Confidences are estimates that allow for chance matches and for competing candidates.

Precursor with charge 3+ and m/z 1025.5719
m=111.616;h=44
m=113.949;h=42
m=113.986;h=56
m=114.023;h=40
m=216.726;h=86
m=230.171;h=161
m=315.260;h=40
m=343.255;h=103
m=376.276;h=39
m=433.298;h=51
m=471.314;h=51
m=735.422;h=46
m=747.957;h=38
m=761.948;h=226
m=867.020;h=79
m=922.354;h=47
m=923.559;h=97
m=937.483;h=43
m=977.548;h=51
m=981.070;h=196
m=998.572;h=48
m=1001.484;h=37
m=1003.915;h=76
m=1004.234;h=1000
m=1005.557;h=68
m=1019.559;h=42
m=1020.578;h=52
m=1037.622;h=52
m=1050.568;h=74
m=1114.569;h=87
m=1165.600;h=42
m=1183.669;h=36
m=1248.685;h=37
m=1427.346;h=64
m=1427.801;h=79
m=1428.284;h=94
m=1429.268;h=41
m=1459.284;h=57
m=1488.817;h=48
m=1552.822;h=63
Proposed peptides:
#1 [TMT6plex]-IQTYLESTK[TMT6plex]PIIDLYEEM[Oxidation]GK[TMT6plex] (99%)
Chemical formula: C131[13C]12H231N26[15N]3O42S
Theoretical neutral mass: 3073.6866 Da
Mass error: +2.4 ppm
Share of listed intensity explained: 73%
Bond coverage: 12 of 19
From protein: UMP-CMP kinase (Cmpk1, Q4KM73)
Protein positions: 152-171
Species: Rattus norvegicus
Observed mass: 3073.694 Da
Order taken from the database: T3-Y4, L5-E6, S7-K9, P10-I11, Y15-E16, E17-M18
Annotation:
* 376.276 = y(1)
* 433.298 = y(2)
* 1001.484 = y(6)
* 1114.569 = y(7)
* 1552.822 = y(11)
* 343.255 = b(1)
* 471.314 = b(2)
* 735.422 = b(4)
* 977.548 = b(6)
* 761.948 = b(9)(2+)
* 867.020 = b(11)(2+)
* 923.559 = b(12)(2+)
* 981.070 = b(13)(2+)
* 1037.622 = b(14)(2+)
* 1183.669 = b(16)(2+)
* 937.483 = y(6)-CH4SO
* 1050.568 = y(7)-CH4SO
* 1165.600 = y(8)-CH4SO
* 1488.817 = y(11)-CH4SO
* 315.260 = a(1)
* 1004.234 = precursor-CH4SO(3+)
* 1019.559 = precursor-H2O(3+)
* 230.171 = tag ion

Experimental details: Sample from Rattus norvegicus. The proteins were cleaved with trypsin. Setup: Q Exactive HF, HCD.